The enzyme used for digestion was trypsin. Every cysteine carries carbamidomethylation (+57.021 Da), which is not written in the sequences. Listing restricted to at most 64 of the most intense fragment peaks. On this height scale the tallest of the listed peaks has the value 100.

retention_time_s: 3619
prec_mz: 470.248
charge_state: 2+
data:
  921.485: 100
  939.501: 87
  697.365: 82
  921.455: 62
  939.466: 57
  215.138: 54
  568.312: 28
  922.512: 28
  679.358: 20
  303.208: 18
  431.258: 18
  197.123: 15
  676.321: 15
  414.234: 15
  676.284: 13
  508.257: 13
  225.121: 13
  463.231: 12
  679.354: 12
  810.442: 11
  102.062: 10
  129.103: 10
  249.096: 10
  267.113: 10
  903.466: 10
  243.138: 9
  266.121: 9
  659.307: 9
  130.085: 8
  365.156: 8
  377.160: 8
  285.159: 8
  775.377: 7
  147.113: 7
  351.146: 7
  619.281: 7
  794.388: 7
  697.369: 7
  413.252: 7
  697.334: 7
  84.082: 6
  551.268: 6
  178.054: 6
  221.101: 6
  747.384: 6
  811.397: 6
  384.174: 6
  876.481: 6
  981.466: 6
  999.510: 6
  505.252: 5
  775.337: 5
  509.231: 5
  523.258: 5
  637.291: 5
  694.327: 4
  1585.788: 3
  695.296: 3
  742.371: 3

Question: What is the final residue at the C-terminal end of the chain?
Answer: K, that is, lysine.

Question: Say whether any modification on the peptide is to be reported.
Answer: No, none.

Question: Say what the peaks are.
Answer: 147.11: y1+, 303.21: y3+, 431.26: y4+, 568.31: y5+, 697.37: y6+, 810.44: y7+, 243.14: b2+, 509.23: b4+, 637.29: b5+, 694.33: b6+, 129.10: y1-H2O+, 130.09: y1-NH3+, 413.25: y4-H2O+, 414.23: y4-NH3+, 679.35: y6-H2O+, 225.12: b2-H2O+, 619.28: b5-H2O+, 775.38: b7-H2O+, 215.14: a2+

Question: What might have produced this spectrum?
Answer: EIEHQGVK
Confidence: 0.99